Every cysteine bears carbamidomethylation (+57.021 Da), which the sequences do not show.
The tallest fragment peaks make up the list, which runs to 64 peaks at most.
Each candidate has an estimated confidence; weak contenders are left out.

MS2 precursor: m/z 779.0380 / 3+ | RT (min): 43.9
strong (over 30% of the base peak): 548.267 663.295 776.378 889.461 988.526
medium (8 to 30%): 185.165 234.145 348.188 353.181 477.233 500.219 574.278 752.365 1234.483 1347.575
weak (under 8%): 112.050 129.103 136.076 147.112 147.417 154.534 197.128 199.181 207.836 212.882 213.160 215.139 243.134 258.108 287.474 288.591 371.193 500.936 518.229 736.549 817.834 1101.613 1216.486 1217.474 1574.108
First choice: ELQM(ox)SEENQELVILDAENSK
Confidence: near certain
Lower-ranked matches: n/a
Modified residues: oxidation on M4 | Formula: C96H159N25O40S | Precursor error: +1.1 ppm | Explained intensity: 88% | Bond coverage: 13 of 19 | Source protein: Centromere protein F (CENPF, P49454) | Position in protein: 2162-2181 | Organism: Homo sapiens | Measured neutral mass: 2334.092 Da
Fragment assignments: 147.11 [y1], 234.15 [y2], 348.19 [y3], 477.23 [y4], 548.27 [y5], 663.30 [y6], 776.38 [y7], 889.46 [y8], 988.53 [y9], 1101.61 [y10], 243.13 [b2], 371.19 [b3], 518.23 [b4], 1234.48 [b10], 1347.58 [b11], 129.10 [y1-H2O], 353.18 [b3-H2O], 500.22 [b4-H2O], 1216.49 [b10-H2O], 1217.47 [b10-NH3], 215.14 [a2], 185.17 [internal-LV-CO], 213.16 [internal-LV], 258.11 [internal-QE]

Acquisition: The analysed material came from Homo sapiens. The peptides come from proteins digested with trypsin. Peptides were fragmented with HCD.